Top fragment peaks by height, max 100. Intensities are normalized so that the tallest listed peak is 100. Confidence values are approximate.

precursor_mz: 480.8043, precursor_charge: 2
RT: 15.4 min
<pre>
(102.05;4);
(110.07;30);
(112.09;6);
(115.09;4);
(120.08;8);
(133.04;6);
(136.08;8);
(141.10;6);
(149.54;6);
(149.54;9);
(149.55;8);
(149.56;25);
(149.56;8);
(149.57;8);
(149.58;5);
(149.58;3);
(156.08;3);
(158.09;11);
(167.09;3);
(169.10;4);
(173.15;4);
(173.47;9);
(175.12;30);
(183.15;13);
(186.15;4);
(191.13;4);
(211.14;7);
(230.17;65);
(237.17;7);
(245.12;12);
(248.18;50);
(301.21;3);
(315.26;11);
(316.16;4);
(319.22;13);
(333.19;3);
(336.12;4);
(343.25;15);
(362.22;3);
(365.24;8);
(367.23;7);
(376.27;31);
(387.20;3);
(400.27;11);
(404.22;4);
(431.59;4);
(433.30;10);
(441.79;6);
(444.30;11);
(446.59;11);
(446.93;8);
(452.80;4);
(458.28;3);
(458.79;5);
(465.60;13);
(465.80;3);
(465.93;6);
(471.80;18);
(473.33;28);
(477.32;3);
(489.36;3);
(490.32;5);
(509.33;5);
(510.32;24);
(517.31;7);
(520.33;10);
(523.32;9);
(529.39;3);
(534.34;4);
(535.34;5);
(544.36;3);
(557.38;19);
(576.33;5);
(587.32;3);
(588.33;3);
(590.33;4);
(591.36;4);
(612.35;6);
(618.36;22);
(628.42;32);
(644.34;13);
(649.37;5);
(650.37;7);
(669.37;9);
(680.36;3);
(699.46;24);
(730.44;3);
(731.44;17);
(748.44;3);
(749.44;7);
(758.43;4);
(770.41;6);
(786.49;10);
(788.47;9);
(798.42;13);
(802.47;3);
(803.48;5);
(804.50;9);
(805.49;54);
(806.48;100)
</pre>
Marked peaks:
175.12  y1+
333.19  y3+
404.22  y4+
517.31  y5+
618.36  y6+
343.25  b1+
444.30  b2+
557.38  b3+
628.42  b4+
699.46  b5+
786.49  b6+
158.09  y1-NH3+
245.12  y2-NH3+
316.16  y3-NH3+
387.20  y4-NH3+
315.26  a1+
529.39  a3+
471.80  precursor-H2O++
112.09  imm(R-NH3)
230.17  intact tag
Proposed peptide: [TMT6plex]-LTIAASR 0.99
Mods: a TMT 6/10/11-plex tag on the N-terminus
Theoretical neutral mass: 959.5967 Da
Error: -2.7 ppm
Share of listed intensity explained: 28%
Bond coverage: 6 of 6
Protein match: DNA repair exonuclease-like protein (CTHT_0073480, G0SHV2)
Precursor neutral mass: 959.594 Da
Residues the ladder does not order: none

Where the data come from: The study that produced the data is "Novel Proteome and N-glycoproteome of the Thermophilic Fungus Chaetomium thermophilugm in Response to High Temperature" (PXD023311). The sample material stems from Thermochaetoides thermophila. Enzymatic digestion was performed using trypsin. Instrument: Q Exactive Plus; fragmentation: HCD.